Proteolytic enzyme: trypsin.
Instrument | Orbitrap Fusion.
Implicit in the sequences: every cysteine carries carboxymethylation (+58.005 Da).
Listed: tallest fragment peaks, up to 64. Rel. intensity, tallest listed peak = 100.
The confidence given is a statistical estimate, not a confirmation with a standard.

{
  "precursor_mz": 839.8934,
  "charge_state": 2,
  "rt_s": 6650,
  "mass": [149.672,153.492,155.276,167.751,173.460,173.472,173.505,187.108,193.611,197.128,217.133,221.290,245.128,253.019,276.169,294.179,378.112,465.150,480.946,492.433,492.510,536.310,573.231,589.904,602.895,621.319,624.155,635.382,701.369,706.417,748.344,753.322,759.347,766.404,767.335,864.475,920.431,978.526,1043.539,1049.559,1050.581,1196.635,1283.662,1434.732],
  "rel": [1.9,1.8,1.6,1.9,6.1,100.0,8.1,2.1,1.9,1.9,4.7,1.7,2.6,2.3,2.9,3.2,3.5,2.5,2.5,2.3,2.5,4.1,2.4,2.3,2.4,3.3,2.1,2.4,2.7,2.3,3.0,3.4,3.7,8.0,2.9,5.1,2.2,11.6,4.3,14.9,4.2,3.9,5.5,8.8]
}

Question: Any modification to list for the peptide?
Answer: No reportable modification.

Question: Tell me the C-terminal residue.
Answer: K (lysine).

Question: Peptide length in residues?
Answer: 15 residues in total.

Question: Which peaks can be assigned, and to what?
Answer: y10 at 1049.559, y9 at 978.526, y12 at 1283.662, y8 at 864.475, y4 at 536.310, y11 at 1196.635, b3-18 at 378.112, y2 at 294.179, y2-18 at 276.169, b4-18 at 465.150, y5 at 635.382, y6 at 706.417

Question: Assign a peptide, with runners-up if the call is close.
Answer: CSFSFANGTAVLEFK [very strong, 99%]

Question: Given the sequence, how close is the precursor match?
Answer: From the calculated m/z, 839.8927, an error of +0.8 ppm follows.

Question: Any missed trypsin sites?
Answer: None present.

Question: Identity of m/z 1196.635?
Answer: m/z 1196.635 is y11: the last 11 residues (FANGTAVLEFK), charge 1+.

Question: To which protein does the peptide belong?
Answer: Titin (A0A480SN35), residues 3859 to 3873 (not unique: other genes encoding it, 4).